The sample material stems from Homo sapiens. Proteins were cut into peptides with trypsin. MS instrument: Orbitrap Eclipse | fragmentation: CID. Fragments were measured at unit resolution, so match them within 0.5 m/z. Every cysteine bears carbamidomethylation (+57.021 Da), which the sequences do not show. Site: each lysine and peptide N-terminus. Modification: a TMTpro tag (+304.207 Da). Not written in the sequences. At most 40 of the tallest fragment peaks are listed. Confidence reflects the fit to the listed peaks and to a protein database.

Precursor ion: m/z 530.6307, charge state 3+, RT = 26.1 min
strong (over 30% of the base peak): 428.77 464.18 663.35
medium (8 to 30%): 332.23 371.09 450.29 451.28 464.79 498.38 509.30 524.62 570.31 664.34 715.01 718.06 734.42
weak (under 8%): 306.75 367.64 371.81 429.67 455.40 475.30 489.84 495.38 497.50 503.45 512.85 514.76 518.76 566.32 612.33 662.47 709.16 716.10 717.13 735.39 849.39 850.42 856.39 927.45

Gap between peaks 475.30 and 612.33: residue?
The spacing of 137.03 matches histidine (H), whose residue mass is 137.06.

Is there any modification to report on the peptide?
None.

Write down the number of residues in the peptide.
9 residues long.

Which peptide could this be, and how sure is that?
* AVHEDAPDK (very strong, 99%)

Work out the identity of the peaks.
m/z 451.28: y1 +K
m/z 566.32: y2 +D
m/z 663.35: y3 +P
m/z 332.23: y3 2+
m/z 734.42: y4 +A
m/z 367.64: y4 2+
m/z 849.39: y5 +D
m/z 489.84: y6 2+ +E
m/z 475.30: b2 +AV
m/z 612.33: b3 +H
m/z 306.75: b3 2+
m/z 371.09: b4 2+ +E
m/z 856.39: b5 +D
m/z 428.77: b5 2+
m/z 927.45: b6 +A
m/z 464.18: b6 2+
m/z 512.85: b7 2+ +P
m/z 570.31: b8 2+ +D
m/z 524.62: precursor-H2O 3+
m/z 664.34: y3 isotope
m/z 735.39: y4 isotope
m/z 850.42: y5 isotope

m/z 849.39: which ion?
You are looking at y5 at m/z 849.39, which corresponds to the last 5 residues (DAPDK), charge 1+.